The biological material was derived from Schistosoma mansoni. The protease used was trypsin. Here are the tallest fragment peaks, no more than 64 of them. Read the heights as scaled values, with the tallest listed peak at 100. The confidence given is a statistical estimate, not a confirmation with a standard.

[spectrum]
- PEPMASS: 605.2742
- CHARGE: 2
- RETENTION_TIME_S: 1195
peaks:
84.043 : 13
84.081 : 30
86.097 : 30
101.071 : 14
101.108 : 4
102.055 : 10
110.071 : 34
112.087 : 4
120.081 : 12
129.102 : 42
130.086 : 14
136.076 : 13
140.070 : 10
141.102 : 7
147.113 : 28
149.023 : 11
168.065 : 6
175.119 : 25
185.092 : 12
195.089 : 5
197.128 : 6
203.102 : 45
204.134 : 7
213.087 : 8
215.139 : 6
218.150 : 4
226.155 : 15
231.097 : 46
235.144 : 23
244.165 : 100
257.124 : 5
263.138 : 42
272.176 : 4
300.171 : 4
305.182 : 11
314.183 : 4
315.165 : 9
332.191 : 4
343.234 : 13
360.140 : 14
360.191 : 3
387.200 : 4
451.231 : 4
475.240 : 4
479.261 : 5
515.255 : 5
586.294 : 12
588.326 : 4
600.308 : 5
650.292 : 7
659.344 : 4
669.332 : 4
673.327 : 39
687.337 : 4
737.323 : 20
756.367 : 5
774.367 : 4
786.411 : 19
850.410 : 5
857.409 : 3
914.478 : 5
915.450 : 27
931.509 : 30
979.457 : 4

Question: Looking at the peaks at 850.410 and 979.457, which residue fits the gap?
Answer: Gap 129.047: glutamate (E), residue mass 129.043.

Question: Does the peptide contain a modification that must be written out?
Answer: Yes, this peptide carries oxidation on M8.

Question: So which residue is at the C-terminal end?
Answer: R, arginine.

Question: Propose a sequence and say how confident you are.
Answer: TEELSAQM(ox)ER
Confidence in the match: 99%

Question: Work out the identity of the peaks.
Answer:
- 84.043: Imm-E-H2O
- 86.097: Imm-L/I
- 101.071: Imm-Q
- 102.055: Imm-E
- 112.087: Imm-R-NH3
- 175.119: y1
- 203.102: a2
- 213.087: b2-H2O
- 231.097: b2
- 360.140: b3
- 387.200: y3-CH4SO
- 515.255: y4-CH4SO
- 586.294: y5-CH4SO
- 650.292: y5
- 673.327: y6-CH4SO
- 737.323: y6
- 786.411: y7-CH4SO
- 850.410: y7
- 915.450: y8-CH4SO
- 979.457: y8

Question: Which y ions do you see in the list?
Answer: y1, y5, y6, y7 and y8.